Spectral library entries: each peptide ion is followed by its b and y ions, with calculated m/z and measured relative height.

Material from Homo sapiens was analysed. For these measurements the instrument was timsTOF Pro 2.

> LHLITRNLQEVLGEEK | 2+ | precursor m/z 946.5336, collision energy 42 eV
405.20 65 y3
462.22 37 y4
477.32 100 b4
575.30 51 y5
674.37 44 y6
734.47 43 b6
848.51 31 b7
931.47 67 y8
1089.65 27 b9
1317.76 25 b11
1415.75 14 y12
1430.85 11 b12
1616.91 15 b14

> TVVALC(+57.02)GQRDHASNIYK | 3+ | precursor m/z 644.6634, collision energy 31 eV
371.23 23 b4
484.31 44 b5
616.31 45 y10++
644.34 28 b6
695.37 26 y6
698.34 34 b13++
781.38 45 y13++
816.90 34 y14++
832.43 24 y7
866.43 100 y15++

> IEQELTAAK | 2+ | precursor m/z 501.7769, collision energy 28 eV
289.19 46 y3
390.23 50 y4
500.24 40 b4
503.32 51 y5
632.36 37 y6
714.37 22 b6
760.42 66 y7
785.40 16 b7
889.46 100 y8

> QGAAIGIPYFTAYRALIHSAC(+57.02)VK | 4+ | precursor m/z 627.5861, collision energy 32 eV
257.12 36 b3
328.16 55 b4
351.17 53 y6++
477.25 17 y4
498.27 40 b6
564.28 80 y5
611.35 40 b7
694.88 30 y12++
701.34 50 y6
745.40 42 y13++
818.94 100 y14++
900.47 77 y15++
948.99 88 y16++
1034.05 73 y18++

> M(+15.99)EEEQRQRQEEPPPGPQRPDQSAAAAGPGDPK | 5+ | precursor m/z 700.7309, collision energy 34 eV
416.21 65 y4
513.27 69 y5
570.29 59 y6
641.33 91 y7
680.80 55 b10++
712.36 51 y8
745.32 100 b11++
783.40 17 y9
831.91 96 y17++
941.47 71 y11

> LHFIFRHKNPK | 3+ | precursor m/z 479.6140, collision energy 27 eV
244.17 35 y2
251.15 43 b2
358.21 53 y3
463.77 41 y7++
476.27 40 b7++
486.30 17 y4
511.30 3 b4
520.31 44 y8++
540.32 28 b8++
593.85 100 y9++
597.34 33 b9++
623.36 19 y5
662.38 43 y10++
779.46 26 y6
814.47 14 b6
926.53 36 y7
1039.62 21 y8
1079.63 17 b8
1186.68 24 y9

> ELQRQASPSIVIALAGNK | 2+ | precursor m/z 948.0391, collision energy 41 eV
261.16 72 y2
318.18 51 y3
686.42 53 y7
785.49 100 y8
997.51 17 b9
1322.74 30 b12
1506.86 82 b14

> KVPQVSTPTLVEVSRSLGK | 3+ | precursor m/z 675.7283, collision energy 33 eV
373.73 63 y7++
438.25 80 y8++
469.77 79 b9++
552.35 82 b5
560.35 57 y5
643.38 66 y12++
647.38 70 y6
737.42 67 y14++
740.43 62 b7
746.45 54 y7
786.95 35 y15++
850.98 56 y16++
875.49 33 y8
899.51 100 y17++
938.53 28 b9
949.04 62 y18++
974.56 38 y9
1051.61 27 b10
1087.65 20 y10
1150.68 57 b11
1572.90 11 y15

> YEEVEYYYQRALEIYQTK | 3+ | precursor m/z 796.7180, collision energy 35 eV
248.16 39 y2
270.14 67 y4++
293.11 47 b2
422.16 100 b3
521.22 26 b4
539.28 28 y4
625.35 67 y10++
650.27 34 b5
652.37 27 y5
706.88 40 y11++
712.31 42 b10++
747.83 42 b11++
781.41 38 y6
788.41 37 y12++
868.89 35 b13++
869.94 51 y13++
894.49 35 y7
934.46 69 y14++
965.53 29 y8
984.00 52 y15++
1048.52 71 y16++
1113.04 50 y17++
1494.65 6 b11

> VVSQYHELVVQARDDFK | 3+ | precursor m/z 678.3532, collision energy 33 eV
199.14 36 b2
294.18 35 y2
409.21 39 y3
414.23 25 b4
539.29 29 y9++
577.30 15 b5
660.35 15 y11++
680.34 12 y5
714.36 12 b6
728.88 47 y12++
751.37 17 y6
810.41 77 y13++
812.93 24 b14++
843.40 10 b7
870.44 61 b15++
874.44 20 y14++
879.43 16 y7
917.96 100 y15++
943.97 20 b16++
956.48 16 b8
967.49 26 y16++
978.50 16 y8
1055.55 20 b9
1077.57 6 y9
1154.62 6 b10
1190.65 24 y10
1282.68 15 b11

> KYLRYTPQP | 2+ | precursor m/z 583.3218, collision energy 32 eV
341.18 68 y3
405.25 22 b3
442.23 51 y4
561.35 35 b4
825.46 100 b6
874.48 36 y7
1037.54 42 y8
1050.57 66 b8